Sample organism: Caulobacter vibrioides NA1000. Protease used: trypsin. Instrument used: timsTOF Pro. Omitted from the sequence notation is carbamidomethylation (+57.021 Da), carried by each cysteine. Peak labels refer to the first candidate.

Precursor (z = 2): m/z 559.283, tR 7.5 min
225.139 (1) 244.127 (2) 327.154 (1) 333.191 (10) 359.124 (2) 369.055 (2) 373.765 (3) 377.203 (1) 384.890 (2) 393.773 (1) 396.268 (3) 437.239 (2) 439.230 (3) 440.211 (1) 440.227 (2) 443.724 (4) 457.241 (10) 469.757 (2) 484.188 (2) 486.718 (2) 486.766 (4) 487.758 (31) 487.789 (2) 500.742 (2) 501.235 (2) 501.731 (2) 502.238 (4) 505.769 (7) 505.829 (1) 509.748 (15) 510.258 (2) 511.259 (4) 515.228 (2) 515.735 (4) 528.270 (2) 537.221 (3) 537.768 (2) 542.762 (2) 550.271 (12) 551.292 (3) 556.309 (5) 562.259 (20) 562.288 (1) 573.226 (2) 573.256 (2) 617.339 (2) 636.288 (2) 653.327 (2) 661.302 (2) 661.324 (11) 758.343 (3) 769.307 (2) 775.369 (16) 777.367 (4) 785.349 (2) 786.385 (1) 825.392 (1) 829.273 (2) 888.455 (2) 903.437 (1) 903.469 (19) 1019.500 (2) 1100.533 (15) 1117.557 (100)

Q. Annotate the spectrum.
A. [(1117.557, "precursor"), (562.259, "y5"), (903.469, "y8"), (775.369, "y7"), (509.748, "y9(2+)"), (661.324, "y6"), (457.241, "b4"), (333.191, "y3"), (556.309, "b5"), (443.724, "y8-NH3(2+)"), (439.230, "b4-H2O"), (758.343, "y7-NH3"), (653.327, "b6-NH3"), (500.742, "y9-H2O(2+)"), (501.235, "y9-NH3(2+)"), (440.211, "b4-NH3")]

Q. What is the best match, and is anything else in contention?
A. VDKNVNDGTR (firm)

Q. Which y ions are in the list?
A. y3, y5, y6, y7, y8 and y9.

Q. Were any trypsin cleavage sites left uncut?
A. Total missed: 1 (after K3).